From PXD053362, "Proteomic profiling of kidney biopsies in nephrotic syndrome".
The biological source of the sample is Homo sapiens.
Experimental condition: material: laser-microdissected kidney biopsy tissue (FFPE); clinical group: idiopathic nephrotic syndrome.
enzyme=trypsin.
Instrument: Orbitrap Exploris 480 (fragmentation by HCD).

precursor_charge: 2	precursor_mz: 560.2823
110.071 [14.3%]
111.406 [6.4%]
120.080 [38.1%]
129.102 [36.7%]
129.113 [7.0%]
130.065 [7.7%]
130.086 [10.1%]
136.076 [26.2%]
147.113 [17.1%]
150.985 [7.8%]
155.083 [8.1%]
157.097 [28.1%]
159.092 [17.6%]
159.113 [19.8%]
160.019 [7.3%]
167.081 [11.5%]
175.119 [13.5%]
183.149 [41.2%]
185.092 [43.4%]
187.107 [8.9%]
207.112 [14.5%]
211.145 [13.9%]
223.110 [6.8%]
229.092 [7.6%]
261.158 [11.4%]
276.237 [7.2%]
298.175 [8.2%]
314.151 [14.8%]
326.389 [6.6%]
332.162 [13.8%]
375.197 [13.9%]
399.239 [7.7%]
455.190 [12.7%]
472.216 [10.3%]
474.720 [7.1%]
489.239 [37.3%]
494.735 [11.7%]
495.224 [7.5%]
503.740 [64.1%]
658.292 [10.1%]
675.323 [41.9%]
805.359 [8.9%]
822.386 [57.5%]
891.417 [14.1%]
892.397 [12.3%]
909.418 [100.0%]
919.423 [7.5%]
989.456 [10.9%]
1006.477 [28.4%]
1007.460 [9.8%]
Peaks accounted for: 147.113: y1 +K, 261.158: y2 +N, 375.197: y3 +N, 489.239: y4 +N, 675.323: y5 +W, 822.386: y6 +F, 909.418: y7 +S, 1006.477: y8 +P, 503.740: y8++, 211.145: b2 +LP, 298.175: b3 +S, 129.102: y1-H2O, 130.086: y1-NH3, 472.216: y4-NH3, 658.292: y5-NH3, 805.359: y6-NH3, 891.417: y7-H2O, 892.397: y7-NH3, 989.456: y8-NH3, 494.735: y8-H2O++, 495.224: y8-NH3++, 183.149: a2, 157.097: internal-PS-CO, 167.081: internal-PS-H2O, 185.092: internal-PS, 229.092: internal-NN, 314.151: internal-PSF-H2O, 332.162: internal-PSF, 120.080: imm. F, 159.092: imm. W
Possible identities:
- LPSFWNNNK | 99%
Mods: none
Formula: C52H74N14O14
Mass error: -0.8 ppm
Matched intensity: 78%
Source protein: Carboxypeptidase M (CPM, P14384)
Position in protein: 293-301
Neutral mass: 1118.550 Da